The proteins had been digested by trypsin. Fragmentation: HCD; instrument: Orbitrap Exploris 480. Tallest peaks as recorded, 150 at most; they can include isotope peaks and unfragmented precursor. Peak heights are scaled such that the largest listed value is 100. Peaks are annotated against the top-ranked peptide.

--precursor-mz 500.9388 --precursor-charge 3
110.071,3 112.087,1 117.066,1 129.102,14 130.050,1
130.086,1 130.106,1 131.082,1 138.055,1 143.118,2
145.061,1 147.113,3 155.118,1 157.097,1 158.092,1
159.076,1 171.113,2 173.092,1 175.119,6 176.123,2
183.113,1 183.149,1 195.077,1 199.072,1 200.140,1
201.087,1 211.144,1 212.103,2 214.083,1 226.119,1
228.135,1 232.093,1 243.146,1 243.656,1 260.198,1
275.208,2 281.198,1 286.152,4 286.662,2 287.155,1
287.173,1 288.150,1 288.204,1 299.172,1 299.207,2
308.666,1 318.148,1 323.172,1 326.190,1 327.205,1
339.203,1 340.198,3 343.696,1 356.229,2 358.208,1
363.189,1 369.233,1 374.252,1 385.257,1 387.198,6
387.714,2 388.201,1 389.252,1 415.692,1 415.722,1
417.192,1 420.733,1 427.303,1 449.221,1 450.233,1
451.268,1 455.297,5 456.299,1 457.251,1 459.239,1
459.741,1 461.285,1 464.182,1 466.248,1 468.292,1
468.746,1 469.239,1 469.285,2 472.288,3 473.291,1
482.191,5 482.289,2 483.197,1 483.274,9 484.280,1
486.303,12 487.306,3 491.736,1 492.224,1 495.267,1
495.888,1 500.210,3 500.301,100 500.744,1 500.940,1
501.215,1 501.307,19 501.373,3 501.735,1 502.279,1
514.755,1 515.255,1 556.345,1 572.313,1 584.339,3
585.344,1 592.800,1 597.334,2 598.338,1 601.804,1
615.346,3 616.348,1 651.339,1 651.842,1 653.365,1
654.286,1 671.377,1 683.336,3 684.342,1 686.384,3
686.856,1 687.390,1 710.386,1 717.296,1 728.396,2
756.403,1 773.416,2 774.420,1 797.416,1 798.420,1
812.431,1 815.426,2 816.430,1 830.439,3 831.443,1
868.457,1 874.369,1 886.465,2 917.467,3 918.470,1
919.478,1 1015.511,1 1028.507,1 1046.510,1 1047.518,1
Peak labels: y1 +K 147.113 | y2 +K 275.208 | y3 +N 389.252 | y4 +P 486.303 | y4++ 243.656 | y5 +E 615.346 | y6 +A 686.384 | y6++ 343.696 | y7 +S 773.416 | y8 +G 830.439 | y8++ 415.722 | y9 +S 917.467 | y9++ 459.239 | y10 +E 1046.510 | y12++ +GV 601.804 | y13++ +V 651.339 | y14++ +A 686.856 | b2 +KA 200.140 | b3 +V 299.207 | b4 +G 356.229 | b5 +V 455.297 | b6 +E 584.339 | b7 +S 671.377 | b8 +G 728.396 | b9 +S 815.426 | b10 +A 886.465 | b11 +E 1015.511 | y1-H2O 129.102 | y1-NH3 130.086 | y4-H2O 468.292 | y5-H2O 597.334 | y5-H2O++ 299.172 | y8-H2O 812.431 | y9-H2O++ 450.233 | y10-H2O 1028.507 | y10-H2O++ 514.755 | y12-H2O++ 592.800 | b2-NH3 183.113 | b3-H2O 281.198 | b4-NH3 339.203 | b7-H2O 653.365 | b8-H2O 710.386 | b9-H2O 797.416 | b10-H2O 868.457 | a5 427.303 | a6 556.345 | prec-NH3+++ 495.267 | prec+++ 500.940 | int SG-CO 117.066 | int SA-CO 131.082 | int AV-CO 143.118 | int SG 145.061 | int VG 157.097 | int SA 159.076 | int AV 171.113 | int AE-CO 173.092 | int AE 201.087 | int PN 212.103 | int SGS-H2O 214.083 | int AVG 228.135 | int SGS 232.093 | int NK 243.146 | int AVGV 327.205 | int PNK 340.198 | int EPNK 469.239 | y1-H2O isotope 130.106 | b5 isotope 456.299 | y9++ isotope 459.741 | y4 isotope 487.306 | y10-H2O++ isotope 515.255 | b6 isotope 585.344 | y5-H2O isotope 598.338 | y5 isotope 616.348 | y13++ isotope 651.842 | y6 isotope 687.390 | y7 isotope 774.420 | b9-H2O isotope 798.420 | b9 isotope 816.430 | y8 isotope 831.443 | y9 isotope 918.470 | y9 2nd isotope 919.478 | y10 isotope 1047.518
Likeliest peptide: KAVGVESGSAEPNKK (confident)
Elemental formula: C63H109N19O23
Precursor mass error: +0.1 ppm
Matched intensity: 37%
Bond coverage: 14 of 14
Precursor neutral mass: 1499.795 Da